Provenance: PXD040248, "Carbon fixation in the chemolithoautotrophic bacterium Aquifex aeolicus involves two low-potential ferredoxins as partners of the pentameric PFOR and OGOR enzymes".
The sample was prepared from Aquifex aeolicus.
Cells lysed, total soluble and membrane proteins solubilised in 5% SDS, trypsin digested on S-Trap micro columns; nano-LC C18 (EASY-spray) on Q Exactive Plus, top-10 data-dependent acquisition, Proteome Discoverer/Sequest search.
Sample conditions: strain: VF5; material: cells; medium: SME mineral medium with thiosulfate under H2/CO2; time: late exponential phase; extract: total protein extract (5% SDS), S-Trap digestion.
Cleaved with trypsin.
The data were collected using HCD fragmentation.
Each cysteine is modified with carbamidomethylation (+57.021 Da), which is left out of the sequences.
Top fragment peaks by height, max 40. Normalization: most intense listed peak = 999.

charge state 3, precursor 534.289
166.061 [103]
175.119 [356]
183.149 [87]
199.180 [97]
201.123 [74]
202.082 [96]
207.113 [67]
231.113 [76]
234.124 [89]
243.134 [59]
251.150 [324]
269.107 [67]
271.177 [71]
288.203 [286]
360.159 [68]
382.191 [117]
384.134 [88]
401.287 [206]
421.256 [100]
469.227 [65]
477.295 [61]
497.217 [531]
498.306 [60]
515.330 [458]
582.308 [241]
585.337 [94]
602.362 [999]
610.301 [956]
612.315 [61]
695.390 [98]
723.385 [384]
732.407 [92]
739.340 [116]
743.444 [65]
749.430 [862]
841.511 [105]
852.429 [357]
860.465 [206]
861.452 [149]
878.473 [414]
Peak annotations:
175.119 y1
288.203 y2
401.287 y3
515.330 y4
602.362 y5
749.430 y6
878.473 y7
251.150 b2
382.191 b3
497.217 b4
610.301 b5
723.385 b6
852.429 b7
271.177 y2-NH3
498.306 y4-NH3
585.337 y5-NH3
732.407 y6-NH3
860.465 y7-H2O
861.452 y7-NH3
582.308 a5
695.390 a6
202.082 int. SN
243.134 int. LE
269.107 int. HM
360.159 int. MDL
384.134 int. HMD
Best match: IHMDLLEFSNIIR (near certain, 99%)
Formula: C72H117N19O20S | Bond coverage: 11 of 12 | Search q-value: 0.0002 | Species: Aquifex aeolicus | Neutral mass: 1599.845 Da | Cleavage: one end was not made by the enzyme